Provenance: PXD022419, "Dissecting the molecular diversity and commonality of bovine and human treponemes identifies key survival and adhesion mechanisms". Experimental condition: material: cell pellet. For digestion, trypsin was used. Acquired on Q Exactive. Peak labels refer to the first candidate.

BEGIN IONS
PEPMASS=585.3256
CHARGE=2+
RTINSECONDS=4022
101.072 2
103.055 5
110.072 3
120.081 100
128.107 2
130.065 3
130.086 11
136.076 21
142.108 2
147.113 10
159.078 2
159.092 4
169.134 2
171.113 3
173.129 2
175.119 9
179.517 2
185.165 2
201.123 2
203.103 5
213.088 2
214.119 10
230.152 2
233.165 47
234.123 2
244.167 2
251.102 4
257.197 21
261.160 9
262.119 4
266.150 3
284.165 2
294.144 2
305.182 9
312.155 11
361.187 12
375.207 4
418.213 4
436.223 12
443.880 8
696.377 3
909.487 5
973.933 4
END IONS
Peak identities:
immonium F	120.081
a2	233.165
y4	436.223
VNF internal	361.187
y1-NH3	130.086
VN internal	214.119
y1	147.113
b2	261.160
y3	305.182
y8	909.487
NF internal	262.119
y4-H2O	418.213
y5-H2O(2+)	266.150
y6	696.377
y2-H2O	230.152
NF-CO internal	234.123
GT internal	159.078
Likeliest peptide: FIVNFLMGTK
Match confidence: 98%
Molecular formula: C56H88N12O13S
Calculated mass: 1168.6315 Da
Protein: 4-hydroxybutyrate CoA-transferase (HMPREF9195_01873, A0AA87NTL5)
Order not fixed by the main ion series: F1-I2, V3-N4, F5-L6, G8-T9